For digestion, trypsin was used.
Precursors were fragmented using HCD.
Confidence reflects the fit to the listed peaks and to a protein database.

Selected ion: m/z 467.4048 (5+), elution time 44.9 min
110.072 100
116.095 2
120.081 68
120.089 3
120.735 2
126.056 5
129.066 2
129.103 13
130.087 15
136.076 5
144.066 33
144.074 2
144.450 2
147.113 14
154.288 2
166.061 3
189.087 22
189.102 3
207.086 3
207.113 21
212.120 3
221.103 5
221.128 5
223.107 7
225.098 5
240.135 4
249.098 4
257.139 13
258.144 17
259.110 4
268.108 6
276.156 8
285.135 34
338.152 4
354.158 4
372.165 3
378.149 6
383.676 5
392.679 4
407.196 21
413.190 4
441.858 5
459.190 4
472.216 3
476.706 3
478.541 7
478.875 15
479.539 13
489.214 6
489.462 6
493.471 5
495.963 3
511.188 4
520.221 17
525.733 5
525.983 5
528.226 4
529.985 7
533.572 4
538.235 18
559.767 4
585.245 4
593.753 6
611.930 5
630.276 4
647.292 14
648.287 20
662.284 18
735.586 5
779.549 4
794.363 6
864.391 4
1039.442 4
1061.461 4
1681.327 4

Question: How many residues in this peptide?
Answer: 18 amino acid residues.

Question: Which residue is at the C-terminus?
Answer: Residue: lysine (K).

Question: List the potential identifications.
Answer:
1. DTFHSFFQHFSYNHMMEK (confidence 99%)

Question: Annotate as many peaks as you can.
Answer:
- H immonium, 110.07
- F immonium, 120.08
- y1-H2O, 129.10
- y1-NH3, 130.09
- Y immonium, 136.08
- y1, 147.11
- a2, 189.09
- internal HS-H2O, 207.09
- internal HS, 225.10
- internal FH-CO, 257.14
- y2-H2O, 258.14
- y2, 276.16
- internal FH, 285.14
- y5²⁺, 338.15
- internal FHS-H2O, 354.16
- internal FHS, 372.17
- y3, 407.20
- y10³⁺, 441.86
- y7²⁺, 476.71
- y8²⁺, 520.22
- y12³⁺, 533.57
- y4, 538.24
- y9-NH3²⁺, 585.25
- y9²⁺, 593.75
- y10²⁺, 662.28
- y8, 1039.44

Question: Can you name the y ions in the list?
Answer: y1, y2, y3, y4, y5, y7, y8, y9, y10 and y12.

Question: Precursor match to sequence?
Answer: The expected m/z is 467.4039, making the error +2.0 ppm.

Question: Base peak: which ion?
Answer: m/z 110.072, ion H immonium, the immonium ion of histidine.

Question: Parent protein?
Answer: Telomeric repeat-binding factor 1 (TERF1, P54274), residues 222 to 239.